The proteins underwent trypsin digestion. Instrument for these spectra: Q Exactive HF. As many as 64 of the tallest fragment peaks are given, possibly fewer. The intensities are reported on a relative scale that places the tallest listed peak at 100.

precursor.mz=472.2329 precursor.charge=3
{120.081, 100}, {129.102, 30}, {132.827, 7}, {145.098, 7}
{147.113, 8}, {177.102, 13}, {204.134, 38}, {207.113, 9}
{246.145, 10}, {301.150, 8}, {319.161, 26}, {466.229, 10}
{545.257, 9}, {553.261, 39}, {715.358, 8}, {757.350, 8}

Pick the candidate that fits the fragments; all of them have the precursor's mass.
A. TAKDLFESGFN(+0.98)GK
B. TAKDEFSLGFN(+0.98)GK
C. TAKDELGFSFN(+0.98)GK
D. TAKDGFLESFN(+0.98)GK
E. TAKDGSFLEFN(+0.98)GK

C, that is, TAKDELGFSFN(+0.98)GK.

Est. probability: 99%
Assigned peaks: imm(F) 120.081 | y5 553.261 | y2 204.134 | y1-H2O 129.102 | y3 319.161 | y4 466.229 | b5 545.257 | y3-H2O 301.150 | y7 757.350 | y1 147.113 | b7 715.358 | a2 145.098